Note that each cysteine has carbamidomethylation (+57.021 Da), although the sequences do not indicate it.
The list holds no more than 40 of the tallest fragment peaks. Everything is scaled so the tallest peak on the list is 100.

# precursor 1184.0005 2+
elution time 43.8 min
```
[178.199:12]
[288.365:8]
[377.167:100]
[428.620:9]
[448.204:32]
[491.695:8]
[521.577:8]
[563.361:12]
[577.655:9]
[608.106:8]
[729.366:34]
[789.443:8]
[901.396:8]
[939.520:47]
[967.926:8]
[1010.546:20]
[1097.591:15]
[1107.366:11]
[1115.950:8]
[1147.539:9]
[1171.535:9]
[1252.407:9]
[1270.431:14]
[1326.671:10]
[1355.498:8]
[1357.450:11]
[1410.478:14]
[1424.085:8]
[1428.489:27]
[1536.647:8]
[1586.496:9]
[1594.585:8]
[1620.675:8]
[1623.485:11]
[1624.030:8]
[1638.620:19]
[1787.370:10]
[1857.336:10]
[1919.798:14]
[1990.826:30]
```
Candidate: EDDGSESEEEYSAPLPALAPSSS - 90%
Modifications: none; Chemical formula: C98H147N23O45; Calculated monoisotopic mass: 2365.9921 Da; Error: -2.4 ppm; Intensity explained: 64%; Precursor neutral mass: 2365.986 Da; Order not fixed by the main ion series: E1-E10, P14-L15, P16-L18, P20-S23
Assigned peaks: 377.167 = y(4), 448.204 = y(5), 729.366 = y(8), 939.520 = y(10), 1010.546 = y(11), 1097.591 = y(12), 1107.366 = b(10), 1270.431 = b(11), 1357.450 = b(12), 1428.489 = b(13), 1638.620 = b(15), 1919.798 = b(18), 1990.826 = b(19), 1252.407 = b(11)-H2O, 1410.478 = b(13)-H2O

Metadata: Experimental condition: run type: standard. Tandem mass spectra were obtained by HCD. Origin: chemical peptide synthesis.